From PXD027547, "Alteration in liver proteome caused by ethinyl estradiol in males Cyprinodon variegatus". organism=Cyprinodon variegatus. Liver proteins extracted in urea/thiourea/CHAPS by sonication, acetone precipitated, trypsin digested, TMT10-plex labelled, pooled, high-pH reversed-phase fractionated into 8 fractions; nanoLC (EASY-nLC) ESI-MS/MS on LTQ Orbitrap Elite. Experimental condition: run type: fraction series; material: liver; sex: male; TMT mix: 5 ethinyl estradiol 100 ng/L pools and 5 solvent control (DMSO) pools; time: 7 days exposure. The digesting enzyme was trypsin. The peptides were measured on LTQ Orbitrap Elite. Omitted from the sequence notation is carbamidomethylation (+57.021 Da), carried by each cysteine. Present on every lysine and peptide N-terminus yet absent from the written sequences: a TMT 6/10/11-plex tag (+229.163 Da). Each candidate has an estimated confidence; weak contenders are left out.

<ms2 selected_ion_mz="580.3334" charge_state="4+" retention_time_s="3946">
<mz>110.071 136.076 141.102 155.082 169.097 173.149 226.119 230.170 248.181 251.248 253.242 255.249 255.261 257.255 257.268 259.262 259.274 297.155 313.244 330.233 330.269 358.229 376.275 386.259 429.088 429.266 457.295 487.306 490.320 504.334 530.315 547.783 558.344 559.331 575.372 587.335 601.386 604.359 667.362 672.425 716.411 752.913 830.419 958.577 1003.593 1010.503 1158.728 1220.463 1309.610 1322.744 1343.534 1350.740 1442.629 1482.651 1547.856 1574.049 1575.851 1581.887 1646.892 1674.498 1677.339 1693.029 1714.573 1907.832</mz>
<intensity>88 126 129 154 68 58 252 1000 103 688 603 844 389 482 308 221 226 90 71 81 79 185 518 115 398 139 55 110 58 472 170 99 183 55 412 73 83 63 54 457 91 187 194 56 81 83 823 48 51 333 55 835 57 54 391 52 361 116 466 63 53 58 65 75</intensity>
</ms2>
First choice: QATGQDYKPGAAPAQK (prob. 99%)
Modifications: only the fixed ones | Precursor mass error: +2.0 ppm | Explained intensity: 49% | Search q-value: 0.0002 | From protein: Bifunctional glutamate/proline--tRNA ligase (A0A3Q2GC26) | Precursor neutral mass: 2317.304 Da
What each peak is:
m/z 230.170: whole tag
m/z 1350.740: b(8)
m/z 376.275: y(1)
m/z 504.334: y(2)
m/z 1646.892: b(12)
m/z 672.425: y(4)
m/z 575.372: y(3)
m/z 1547.856: a(11)
m/z 1575.851: b(11)
m/z 1322.744: a(8)
m/z 226.119: PGA internal
m/z 830.419: b(6)
m/z 752.913: b(10)++
m/z 358.229: b(1)
m/z 558.344: y(3)-NH3
m/z 530.315: b(3)
m/z 429.266: b(2)
m/z 136.076: Y immonium
m/z 487.306: y(2)-NH3
m/z 297.155: PAQ internal
m/z 330.233: a(1)
m/z 587.335: b(4)
m/z 667.362: b(8)-NH3++